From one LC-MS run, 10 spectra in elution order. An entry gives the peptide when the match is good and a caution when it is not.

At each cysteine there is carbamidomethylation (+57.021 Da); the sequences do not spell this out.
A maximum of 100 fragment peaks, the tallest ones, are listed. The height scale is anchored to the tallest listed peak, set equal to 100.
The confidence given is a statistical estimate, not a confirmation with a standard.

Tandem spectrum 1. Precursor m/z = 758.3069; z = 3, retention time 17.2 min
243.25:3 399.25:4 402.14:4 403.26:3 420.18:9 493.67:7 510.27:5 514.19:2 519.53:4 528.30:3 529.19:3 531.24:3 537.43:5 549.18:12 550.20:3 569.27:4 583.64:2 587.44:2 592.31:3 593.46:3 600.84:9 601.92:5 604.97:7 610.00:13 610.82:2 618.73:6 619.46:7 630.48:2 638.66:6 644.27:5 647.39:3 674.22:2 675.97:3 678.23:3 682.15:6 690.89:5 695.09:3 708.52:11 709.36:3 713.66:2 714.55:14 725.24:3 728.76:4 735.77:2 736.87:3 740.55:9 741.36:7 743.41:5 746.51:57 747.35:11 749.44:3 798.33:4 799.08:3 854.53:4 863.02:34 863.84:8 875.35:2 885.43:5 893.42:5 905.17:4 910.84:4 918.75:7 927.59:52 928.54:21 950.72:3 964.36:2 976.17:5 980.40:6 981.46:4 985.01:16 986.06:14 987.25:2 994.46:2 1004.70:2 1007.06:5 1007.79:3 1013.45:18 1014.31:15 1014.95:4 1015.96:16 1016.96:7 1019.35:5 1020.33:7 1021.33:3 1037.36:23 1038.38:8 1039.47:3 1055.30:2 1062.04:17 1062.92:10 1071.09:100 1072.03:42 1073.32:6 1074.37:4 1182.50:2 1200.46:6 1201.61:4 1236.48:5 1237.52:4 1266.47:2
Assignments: none
Peptide: no reliable match
Neutral mass: 2271.899 Da

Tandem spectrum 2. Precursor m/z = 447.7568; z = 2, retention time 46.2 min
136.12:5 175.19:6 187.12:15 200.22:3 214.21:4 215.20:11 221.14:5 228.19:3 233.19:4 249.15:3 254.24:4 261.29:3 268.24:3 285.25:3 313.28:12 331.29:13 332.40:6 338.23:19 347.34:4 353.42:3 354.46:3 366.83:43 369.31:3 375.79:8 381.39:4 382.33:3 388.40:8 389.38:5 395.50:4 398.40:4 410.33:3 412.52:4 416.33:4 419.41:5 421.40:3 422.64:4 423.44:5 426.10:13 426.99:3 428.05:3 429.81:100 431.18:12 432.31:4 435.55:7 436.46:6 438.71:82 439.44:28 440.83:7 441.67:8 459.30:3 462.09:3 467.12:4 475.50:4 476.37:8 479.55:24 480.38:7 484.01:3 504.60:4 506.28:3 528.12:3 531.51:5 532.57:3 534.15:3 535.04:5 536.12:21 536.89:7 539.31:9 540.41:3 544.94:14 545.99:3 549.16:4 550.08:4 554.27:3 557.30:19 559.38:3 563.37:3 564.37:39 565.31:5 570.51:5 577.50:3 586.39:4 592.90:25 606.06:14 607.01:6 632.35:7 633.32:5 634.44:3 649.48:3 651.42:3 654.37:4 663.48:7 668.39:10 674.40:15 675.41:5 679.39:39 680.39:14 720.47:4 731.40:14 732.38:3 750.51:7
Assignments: y1+ = 175.19, y2+ = 338.23, y4+ = 564.37, y5+ = 663.48, y6+ = 750.51, y6++ = 375.79, b4+ = 331.29, b6+ = 557.30, b7+ = 720.47, y6-H2O++ = 366.83, b4-H2O+ = 313.28, b6-H2O+ = 539.31, precursor-H2O++ = 438.71, imm. Y = 136.12, b6-H2O+ isotope = 540.41, y4+ isotope = 565.31
Peptide: GSSVILYR
Confidence: 80%
Neutral mass: 893.499 Da

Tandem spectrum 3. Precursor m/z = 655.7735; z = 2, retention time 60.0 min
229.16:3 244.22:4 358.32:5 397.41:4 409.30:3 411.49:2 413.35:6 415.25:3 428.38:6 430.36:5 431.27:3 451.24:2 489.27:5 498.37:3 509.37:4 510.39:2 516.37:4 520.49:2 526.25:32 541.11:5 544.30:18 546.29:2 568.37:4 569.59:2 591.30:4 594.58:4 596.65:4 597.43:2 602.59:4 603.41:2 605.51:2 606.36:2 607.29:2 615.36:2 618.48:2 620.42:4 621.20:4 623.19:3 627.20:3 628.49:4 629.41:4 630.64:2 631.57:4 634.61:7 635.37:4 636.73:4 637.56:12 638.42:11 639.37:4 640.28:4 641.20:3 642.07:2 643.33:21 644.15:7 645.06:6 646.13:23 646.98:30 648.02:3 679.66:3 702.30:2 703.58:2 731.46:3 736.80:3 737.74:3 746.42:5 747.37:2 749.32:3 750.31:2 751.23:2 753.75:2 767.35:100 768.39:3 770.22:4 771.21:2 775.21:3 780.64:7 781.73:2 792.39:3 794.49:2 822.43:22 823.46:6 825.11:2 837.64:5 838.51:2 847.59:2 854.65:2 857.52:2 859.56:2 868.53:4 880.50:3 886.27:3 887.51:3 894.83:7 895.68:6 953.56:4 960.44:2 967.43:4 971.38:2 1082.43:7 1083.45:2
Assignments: y5+ = 541.11, y7+ = 767.35, y8+ = 880.50, y9+ = 967.43, b5+ = 544.30, b8+ = 857.52, y7-H2O+ = 749.32, b5-H2O+ = 526.25, a5+ = 516.37, precursor-H2O++ = 646.98, y7+ isotope = 768.39
Peptide: DVESLPESNSSM[+15.9949]
Confidence: 99%
Matched intensity: 36%
Protein match: EF-hand domain-containing protein (A0A8W8MDN1)
Neutral mass: 1309.532 Da

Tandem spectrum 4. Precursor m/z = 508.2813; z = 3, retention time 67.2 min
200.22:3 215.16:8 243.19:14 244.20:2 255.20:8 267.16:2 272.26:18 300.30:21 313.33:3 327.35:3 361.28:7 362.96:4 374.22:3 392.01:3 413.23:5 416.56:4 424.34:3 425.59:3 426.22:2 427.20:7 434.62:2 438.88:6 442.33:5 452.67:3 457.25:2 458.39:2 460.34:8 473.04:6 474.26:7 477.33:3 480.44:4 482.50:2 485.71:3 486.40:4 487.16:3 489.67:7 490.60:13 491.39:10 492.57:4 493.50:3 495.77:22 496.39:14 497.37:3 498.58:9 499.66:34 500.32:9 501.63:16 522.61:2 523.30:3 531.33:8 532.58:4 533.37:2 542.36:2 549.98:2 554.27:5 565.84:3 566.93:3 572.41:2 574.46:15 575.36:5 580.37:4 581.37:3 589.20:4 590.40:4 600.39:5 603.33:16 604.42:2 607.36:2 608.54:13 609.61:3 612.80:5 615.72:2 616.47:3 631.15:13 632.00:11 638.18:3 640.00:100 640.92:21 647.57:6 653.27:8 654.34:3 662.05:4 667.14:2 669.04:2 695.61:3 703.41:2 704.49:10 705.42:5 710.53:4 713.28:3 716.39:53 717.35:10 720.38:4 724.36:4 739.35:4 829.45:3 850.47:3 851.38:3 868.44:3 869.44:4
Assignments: none
Peptide: no confident match
Neutral mass: 1521.822 Da

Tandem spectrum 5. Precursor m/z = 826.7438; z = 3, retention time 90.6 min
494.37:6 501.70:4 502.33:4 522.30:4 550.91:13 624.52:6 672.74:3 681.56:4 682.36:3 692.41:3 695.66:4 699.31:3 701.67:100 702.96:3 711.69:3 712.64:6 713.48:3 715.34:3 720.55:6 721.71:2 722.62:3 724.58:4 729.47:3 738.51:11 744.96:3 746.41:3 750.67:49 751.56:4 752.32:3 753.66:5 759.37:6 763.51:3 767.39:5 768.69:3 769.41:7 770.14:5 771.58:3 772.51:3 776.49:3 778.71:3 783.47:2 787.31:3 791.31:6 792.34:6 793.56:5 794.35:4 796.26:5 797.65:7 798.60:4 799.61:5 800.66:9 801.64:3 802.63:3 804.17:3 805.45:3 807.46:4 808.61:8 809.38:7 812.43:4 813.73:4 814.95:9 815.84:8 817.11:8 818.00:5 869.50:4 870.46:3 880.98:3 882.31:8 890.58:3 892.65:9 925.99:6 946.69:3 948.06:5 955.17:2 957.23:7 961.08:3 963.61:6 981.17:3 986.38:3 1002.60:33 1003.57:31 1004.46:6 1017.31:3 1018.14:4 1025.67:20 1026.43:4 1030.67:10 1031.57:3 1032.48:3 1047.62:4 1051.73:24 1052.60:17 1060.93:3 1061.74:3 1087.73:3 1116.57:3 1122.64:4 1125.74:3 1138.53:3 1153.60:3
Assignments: none
Peptide: unidentified
Neutral mass: 2477.210 Da

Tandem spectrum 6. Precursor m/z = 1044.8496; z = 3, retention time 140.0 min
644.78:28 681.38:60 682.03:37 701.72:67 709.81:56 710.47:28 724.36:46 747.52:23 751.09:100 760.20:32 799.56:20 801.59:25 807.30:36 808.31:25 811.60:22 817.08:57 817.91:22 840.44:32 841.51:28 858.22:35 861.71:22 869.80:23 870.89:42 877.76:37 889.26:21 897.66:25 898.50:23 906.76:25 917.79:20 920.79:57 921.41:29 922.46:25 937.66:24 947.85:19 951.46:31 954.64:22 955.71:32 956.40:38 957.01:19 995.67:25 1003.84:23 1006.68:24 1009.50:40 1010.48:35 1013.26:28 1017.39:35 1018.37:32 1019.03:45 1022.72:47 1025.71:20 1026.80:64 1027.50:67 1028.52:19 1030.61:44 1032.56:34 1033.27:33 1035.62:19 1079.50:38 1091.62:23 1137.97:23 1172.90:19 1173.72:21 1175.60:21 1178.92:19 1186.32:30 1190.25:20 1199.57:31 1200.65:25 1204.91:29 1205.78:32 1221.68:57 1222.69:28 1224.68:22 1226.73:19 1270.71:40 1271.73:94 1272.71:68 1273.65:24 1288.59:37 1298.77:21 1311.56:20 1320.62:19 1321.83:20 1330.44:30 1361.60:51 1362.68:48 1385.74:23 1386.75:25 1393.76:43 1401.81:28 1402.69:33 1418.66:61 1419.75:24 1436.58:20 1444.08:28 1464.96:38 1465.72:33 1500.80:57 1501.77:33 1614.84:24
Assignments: y6+ = 724.36, y8+ = 951.46, y9+ = 1079.50, y12+ = 1361.60, y13+ = 1418.66, y14++ = 760.20, y15++ = 817.08, y26++ = 1444.08, b10+ = 1175.60, b11+ = 1288.59, b12+ = 1401.81, b13+ = 1500.80, b14++ = 807.30, b15++ = 858.22, b19++ = 1027.50, b18-H2O++ = 954.64, y12+ isotope = 1362.68, y13+ isotope = 1419.75, b13+ isotope = 1501.77
Peptide: VM[+15.9949]SDLQDEQILLVLTGPGQQNITEAM[+15.9949]EK
Confidence: 90%
Matched intensity: 22%
Neutral mass: 3131.527 Da

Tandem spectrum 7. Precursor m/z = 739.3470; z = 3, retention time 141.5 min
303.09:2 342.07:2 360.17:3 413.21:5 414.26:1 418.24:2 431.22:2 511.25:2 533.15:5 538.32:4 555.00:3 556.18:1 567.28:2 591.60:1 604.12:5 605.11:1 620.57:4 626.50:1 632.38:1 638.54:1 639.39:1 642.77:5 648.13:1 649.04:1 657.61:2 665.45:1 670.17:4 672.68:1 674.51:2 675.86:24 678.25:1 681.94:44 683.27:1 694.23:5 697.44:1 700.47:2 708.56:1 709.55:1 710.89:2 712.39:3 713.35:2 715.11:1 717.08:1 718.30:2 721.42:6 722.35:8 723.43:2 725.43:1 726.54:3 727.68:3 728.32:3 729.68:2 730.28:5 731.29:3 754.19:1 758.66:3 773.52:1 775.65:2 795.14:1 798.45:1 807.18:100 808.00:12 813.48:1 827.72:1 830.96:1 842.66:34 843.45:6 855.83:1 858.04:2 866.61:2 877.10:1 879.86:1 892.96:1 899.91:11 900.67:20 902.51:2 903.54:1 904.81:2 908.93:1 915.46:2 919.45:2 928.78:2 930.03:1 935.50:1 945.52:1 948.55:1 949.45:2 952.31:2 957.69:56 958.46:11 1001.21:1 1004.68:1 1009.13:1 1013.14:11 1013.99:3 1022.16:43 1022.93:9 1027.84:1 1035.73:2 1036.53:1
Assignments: y7+ = 866.61, y10++ = 620.57, y12++ = 758.66, y13++ = 807.18, y14++ = 842.66, y15++ = 899.91, y16++ = 957.69, y17++ = 1022.16, y17+++ = 681.94, b2+ = 303.09, b4+ = 533.15, b5+ = 604.12, b11++ = 675.86, b17++ = 1035.73, y6-NH3+ = 712.39, y17-H2O++ = 1013.14, b5+ isotope = 605.11
Peptide: [+42.0106]-MEDDAPEFMEIHEIVIQK
Confidence: 99%
Matched intensity: 62%
Neutral mass: 2215.019 Da

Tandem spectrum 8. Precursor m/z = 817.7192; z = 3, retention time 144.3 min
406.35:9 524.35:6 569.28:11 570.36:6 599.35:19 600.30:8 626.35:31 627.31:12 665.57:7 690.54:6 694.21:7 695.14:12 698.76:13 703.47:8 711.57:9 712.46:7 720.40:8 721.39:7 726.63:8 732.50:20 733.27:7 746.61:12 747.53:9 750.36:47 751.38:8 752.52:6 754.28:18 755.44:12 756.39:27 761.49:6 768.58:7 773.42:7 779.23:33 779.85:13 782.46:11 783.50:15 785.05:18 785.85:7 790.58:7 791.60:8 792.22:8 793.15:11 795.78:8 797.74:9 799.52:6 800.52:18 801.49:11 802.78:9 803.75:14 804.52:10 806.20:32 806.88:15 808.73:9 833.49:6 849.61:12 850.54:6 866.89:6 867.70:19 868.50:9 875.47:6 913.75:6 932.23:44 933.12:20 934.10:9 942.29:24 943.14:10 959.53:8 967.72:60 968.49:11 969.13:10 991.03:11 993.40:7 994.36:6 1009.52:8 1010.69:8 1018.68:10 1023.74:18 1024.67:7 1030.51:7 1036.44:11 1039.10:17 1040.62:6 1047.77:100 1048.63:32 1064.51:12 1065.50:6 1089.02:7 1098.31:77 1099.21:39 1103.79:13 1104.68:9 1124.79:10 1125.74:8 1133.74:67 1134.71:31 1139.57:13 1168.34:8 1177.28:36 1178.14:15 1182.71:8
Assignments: y3+ = 406.35, y4+ = 569.28, y5+ = 626.35, y6+ = 754.28, y8+ = 1030.51, y9+ = 1177.28, b6+ = 720.40, b7+ = 833.49, b8+ = 993.40, b9+ = 1064.51, b12++ = 711.57, b13++ = 793.15, b14++ = 849.61, b16++ = 942.29, b17++ = 1023.74, b18++ = 1103.79, y5+ isotope = 627.31, y6+ isotope = 755.44, b9+ isotope = 1065.50, y9+ isotope = 1178.14
Peptide: QTM[+15.9949]TLEICAPIFYLQGYCAR
Confidence: 99%
Matched intensity: 18%
Neutral mass: 2450.136 Da

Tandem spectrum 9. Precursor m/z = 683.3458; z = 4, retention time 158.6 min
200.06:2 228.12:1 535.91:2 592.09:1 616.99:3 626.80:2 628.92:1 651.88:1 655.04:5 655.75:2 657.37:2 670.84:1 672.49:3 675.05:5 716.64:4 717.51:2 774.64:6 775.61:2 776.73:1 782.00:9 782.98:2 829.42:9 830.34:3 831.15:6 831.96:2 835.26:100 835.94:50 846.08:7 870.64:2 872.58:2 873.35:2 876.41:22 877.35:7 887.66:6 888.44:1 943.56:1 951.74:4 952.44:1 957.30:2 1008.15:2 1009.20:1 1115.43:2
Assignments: none
Peptide: not identified
Neutral mass: 2729.354 Da

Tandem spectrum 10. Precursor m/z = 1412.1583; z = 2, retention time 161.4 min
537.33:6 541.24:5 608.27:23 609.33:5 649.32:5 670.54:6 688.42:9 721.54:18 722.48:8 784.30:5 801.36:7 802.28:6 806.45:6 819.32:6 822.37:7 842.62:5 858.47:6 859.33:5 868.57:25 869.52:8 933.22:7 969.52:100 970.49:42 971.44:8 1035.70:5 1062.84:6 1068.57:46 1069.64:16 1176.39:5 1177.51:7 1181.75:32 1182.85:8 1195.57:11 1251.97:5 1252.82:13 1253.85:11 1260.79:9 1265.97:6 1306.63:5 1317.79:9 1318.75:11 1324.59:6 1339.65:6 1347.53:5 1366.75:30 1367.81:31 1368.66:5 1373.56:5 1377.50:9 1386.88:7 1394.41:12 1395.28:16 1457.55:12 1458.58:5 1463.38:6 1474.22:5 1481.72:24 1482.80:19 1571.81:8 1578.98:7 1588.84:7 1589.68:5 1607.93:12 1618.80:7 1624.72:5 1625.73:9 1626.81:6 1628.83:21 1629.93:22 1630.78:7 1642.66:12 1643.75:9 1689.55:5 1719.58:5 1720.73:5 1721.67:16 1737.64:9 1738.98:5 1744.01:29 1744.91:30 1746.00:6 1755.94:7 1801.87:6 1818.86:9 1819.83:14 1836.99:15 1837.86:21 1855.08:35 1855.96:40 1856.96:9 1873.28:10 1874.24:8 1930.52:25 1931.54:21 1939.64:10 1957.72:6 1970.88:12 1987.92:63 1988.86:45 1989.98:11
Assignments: none
Peptide: unassigned
Neutral mass: 2822.302 Da

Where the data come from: Species of origin: Magallana gigas. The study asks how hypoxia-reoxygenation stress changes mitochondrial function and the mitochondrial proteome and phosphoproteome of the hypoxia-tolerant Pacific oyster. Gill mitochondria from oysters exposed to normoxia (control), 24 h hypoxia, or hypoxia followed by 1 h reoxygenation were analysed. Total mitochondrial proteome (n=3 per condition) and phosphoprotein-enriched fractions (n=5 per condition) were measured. The sample: material: gill mitochondria; extract: phosphoprotein-enriched mitochondrial proteins. Proteins were cut into peptides with trypsin. The fragmentation method was CID. Low-resolution MS/MS; allow 0.5 m/z on fragment masses.